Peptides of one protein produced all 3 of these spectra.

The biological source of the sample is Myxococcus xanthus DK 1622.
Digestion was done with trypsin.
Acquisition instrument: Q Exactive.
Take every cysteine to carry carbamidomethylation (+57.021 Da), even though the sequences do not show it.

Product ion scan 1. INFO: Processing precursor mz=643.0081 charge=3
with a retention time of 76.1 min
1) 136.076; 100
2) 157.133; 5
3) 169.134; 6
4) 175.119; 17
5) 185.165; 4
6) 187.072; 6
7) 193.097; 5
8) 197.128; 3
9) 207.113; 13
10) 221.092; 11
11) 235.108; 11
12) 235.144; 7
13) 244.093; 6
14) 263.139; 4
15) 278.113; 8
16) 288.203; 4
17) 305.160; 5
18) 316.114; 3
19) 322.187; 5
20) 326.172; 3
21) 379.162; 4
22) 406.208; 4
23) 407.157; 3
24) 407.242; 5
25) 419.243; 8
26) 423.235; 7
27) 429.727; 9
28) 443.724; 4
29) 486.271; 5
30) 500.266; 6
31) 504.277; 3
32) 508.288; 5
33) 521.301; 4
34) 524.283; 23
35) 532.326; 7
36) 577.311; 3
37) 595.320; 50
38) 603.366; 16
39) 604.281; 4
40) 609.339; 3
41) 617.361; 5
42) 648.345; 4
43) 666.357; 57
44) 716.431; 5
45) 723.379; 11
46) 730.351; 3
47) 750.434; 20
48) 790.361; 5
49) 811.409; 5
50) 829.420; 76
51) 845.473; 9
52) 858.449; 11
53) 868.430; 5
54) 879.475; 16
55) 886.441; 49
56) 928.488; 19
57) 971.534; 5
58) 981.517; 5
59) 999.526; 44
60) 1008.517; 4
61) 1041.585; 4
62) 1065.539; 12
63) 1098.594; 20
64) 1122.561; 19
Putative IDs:
  GVLHTTGGYLVYAATTFR (99%)
Labelled peaks:
- imm. Y, 136.076
- y1, 175.119
- internal-GY-CO, 193.097
- internal-YA-CO, 207.113
- internal-GY, 221.092
- internal-YA, 235.108
- internal-VY-CO, 235.144
- internal-VY, 263.139
- internal-GGY, 278.113
- y2-NH3, 305.160
- y2, 322.187
- internal-TGGY, 379.162
- y3-NH3, 406.208
- b4, 407.242
- y3, 423.235
- b9++, 443.724
- b10++, 500.266
- b5, 508.288
- y4, 524.283
- y5-H2O, 577.311
- y5, 595.320
- b6, 609.339
- b7-H2O, 648.345
- b7, 666.357
- b8, 723.379
- y7-H2O, 811.409
- y7, 829.420
- a9, 858.449
- b9-H2O, 868.430
- b9, 886.441
- y8, 928.488
- a10, 971.534
- b10-H2O, 981.517
- b10, 999.526
- b11, 1098.594

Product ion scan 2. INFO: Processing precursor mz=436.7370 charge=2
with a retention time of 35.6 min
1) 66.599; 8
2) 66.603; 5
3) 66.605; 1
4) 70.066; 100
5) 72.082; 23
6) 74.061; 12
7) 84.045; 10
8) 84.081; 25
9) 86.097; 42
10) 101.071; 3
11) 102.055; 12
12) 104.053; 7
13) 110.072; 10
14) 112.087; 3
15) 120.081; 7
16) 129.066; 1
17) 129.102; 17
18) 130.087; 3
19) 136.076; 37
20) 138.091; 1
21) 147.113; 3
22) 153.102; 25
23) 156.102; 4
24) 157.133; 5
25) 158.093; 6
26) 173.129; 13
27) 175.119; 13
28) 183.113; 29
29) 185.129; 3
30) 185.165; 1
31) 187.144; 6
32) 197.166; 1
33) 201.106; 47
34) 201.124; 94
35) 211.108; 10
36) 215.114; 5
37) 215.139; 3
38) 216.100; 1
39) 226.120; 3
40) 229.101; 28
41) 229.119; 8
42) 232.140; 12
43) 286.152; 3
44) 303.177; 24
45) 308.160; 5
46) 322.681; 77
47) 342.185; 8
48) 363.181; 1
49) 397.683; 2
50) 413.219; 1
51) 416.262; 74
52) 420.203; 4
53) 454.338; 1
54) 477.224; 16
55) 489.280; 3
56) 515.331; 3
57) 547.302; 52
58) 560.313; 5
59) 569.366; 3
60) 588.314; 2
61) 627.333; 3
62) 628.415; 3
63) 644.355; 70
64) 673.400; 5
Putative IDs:
  EVPMLAGR (99%)
Labelled peaks:
- imm. P, 70.066
- imm. V, 72.082
- imm. E-H2O, 84.045
- imm. L/I, 86.097
- internal-AG-CO, 101.071
- a1, 102.055
- imm. M, 104.053
- imm. R-NH3, 112.087
- internal-AG, 129.066
- internal-LA-CO, 157.133
- y1-NH3, 158.093
- y1, 175.119
- internal-LA, 185.129
- internal-PM-CO, 201.106
- a2, 201.124
- b2-H2O, 211.108
- y2-NH3, 215.114
- internal-PM, 229.101
- b2, 229.119
- y2, 232.140
- y3-NH3, 286.152
- y3, 303.177
- b3-H2O, 308.160
- y6++, 322.681
- internal-PML, 342.185
- internal-PMLA, 413.219
- y4, 416.262
- y5, 547.302
- y6-NH3, 627.333
- y6, 644.355
Probably co-isolated: KIIVDTYGGMGR (3+), giving y3 363.181, y4 420.203, b4 454.338, y5 477.224, b5 569.366

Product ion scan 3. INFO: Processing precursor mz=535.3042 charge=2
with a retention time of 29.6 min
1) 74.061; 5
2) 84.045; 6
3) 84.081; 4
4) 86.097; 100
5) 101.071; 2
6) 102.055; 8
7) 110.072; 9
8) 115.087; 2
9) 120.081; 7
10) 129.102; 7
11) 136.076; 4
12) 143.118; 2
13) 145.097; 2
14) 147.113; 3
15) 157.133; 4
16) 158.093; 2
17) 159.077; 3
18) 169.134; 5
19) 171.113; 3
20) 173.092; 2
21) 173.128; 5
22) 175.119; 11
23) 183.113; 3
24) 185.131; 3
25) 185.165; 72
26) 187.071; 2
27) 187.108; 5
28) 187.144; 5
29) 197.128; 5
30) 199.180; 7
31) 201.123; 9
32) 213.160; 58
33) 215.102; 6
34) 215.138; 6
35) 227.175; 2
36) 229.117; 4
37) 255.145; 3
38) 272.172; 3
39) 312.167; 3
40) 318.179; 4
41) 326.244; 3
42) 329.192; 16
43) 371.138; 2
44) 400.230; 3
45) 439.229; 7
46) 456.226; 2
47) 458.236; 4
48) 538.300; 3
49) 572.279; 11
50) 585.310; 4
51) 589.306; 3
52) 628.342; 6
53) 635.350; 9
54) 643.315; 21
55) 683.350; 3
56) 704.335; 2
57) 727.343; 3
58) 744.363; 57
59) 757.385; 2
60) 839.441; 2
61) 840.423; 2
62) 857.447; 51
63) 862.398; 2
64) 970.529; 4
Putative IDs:
  VLITANEGPR (99%)
Labelled peaks:
- imm. T, 74.061
- imm. E-H2O, 84.045
- imm. L/I, 86.097
- imm. E, 102.055
- internal-TA-CO, 145.097
- y1-NH3, 158.093
- internal-EG-CO, 159.077
- internal-TA, 173.092
- y1, 175.119
- a2, 185.165
- internal-EG, 187.071
- internal-IT-CO, 187.144
- internal-IT-H2O, 197.128
- internal-LI-CO, 199.180
- b2, 213.160
- internal-IT, 215.138
- internal-LI, 227.175
- y2-NH3, 255.145
- y2, 272.172
- y3-NH3, 312.167
- b3, 326.244
- y3, 329.192
- y4, 458.236
- y5, 572.279
- y6, 643.315
- y7-NH3, 727.343
- y7, 744.363
- y8-H2O, 839.441
- y8-NH3, 840.423
- y8, 857.447
- y9, 970.529

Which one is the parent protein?
Acetyl-coenzyme A synthetase (acsA, Q1D030).

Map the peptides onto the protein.
VLITANEGPR (183-192), EVPMLAGR (225-232), GVLHTTGGYLVYAATTFR (272-289).

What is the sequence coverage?
Coverage by residue: 36 of 654 (6%).